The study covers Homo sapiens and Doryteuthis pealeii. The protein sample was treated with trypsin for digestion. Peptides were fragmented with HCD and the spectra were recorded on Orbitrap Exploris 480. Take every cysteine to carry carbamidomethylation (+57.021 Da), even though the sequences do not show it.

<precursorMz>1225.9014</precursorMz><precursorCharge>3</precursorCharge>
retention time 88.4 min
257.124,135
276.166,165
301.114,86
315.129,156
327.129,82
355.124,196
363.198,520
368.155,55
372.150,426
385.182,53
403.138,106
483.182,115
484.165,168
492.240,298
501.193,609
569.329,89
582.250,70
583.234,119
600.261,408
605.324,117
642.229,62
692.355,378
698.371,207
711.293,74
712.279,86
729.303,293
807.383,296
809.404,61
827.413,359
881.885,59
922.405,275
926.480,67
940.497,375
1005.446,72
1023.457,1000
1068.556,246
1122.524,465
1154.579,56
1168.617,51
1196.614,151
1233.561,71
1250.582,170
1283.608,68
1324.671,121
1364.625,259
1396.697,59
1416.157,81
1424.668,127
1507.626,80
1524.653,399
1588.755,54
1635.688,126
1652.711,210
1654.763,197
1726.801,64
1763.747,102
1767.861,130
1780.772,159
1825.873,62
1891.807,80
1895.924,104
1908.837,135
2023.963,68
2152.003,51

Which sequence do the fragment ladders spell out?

Precursor (3+) at m/z 1225.9014: neutral mass 3674.682 Da.

The y ions, taken from the C-terminus, build up from water plus a proton (19.018):
y2 276.166: +257.148 = tentatively E + K, or R + T, order unknown
y3 363.198: +87.032 = S
y4 492.240: +129.042 = E
y5 605.324: +113.084 = L/I
y6 692.355: +87.031 = S
y7 807.383: +115.028 = D
y8 922.405: +115.022 = D
y9 1023.457: +101.052 = T
y10 1122.524: +99.067 = V
y11 1250.582: +128.058 = Q
y12 1364.625: +114.043 = N
y13 1524.653: +160.028 = C(+57.02)
y14 1652.711: +128.058 = Q
y15 1780.772: +128.061 = Q
y16 1908.837: +128.065 = Q
From the final y ion to the full peptide (MH+): 1766.85 = residues left unassigned

The b-ion series, read from the N-terminus, with a start of 1.007 (one proton):
b ion 315.129: +314.122 = tentatively Q + W, order unknown
b ion 372.150: +57.021 = G
b ion 501.193: +129.043 = E
b ion 600.261: +99.068 = V
b ion 729.303: +129.042 = E
b ion 1283.608: +554.305 = residues left unassigned
b ion 1396.697: +113.089 = L/I
b ion 1654.763: +258.066 = maybe E + E
b ion 1767.861: +113.098 = L/I
b ion 1895.924: +128.063 = Q
b ion 2023.963: +128.039 = Q

Combined: (314.122 Da)GEVE(554.305 Da)L(258.066 Da)LQQQCNQVTDDSLES(257.148 Da). These steps give only the mass of each gap. L = Leu or Ile.

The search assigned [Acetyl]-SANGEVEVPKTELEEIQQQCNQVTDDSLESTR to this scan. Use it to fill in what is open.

[Acetyl]-SAN accounts for the 314.122 gap (calc. 314.123).
VPKTE accounts for the 554.305 gap (calc. 554.306).
EE accounts for the 258.066 gap (calc. 258.085).
TR accounts for the 257.148 gap (calc. 257.149).
Peptide mass: 3674.685 Da (calculated).

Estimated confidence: 99%
Peaks accounted for:
257.124 internal-QQ
276.166 y2
301.114 internal-NGE
315.129 b3
355.124 b4-17
363.198 y3
372.150 b4
385.182 internal-QQQ
403.138 internal-QCN
483.182 b5-18
484.165 b5-17
492.240 y4
501.193 b5
569.329 internal-PKTEL
582.250 b6-18
583.234 b6-17
600.261 b6
605.324 y5
692.355 y6
698.371 internal-PKTELE
711.293 b7-18
712.279 b7-17
729.303 b7
807.383 y7
881.885 y15-18^2
922.405 y8
1005.446 y9-18
1023.457 y9
1122.524 y10
1233.561 y11-17
1250.582 y11
1283.608 b12
1364.625 y12
1396.697 b13
1416.157 y24-17^2
1424.668 y24^2
1507.626 y13-17
1524.653 y13
1635.688 y14-17
1652.711 y14
1654.763 b15
1763.747 y15-17
1767.861 b16
1780.772 y15
1891.807 y16-17
1895.924 b17
1908.837 y16
2023.963 b18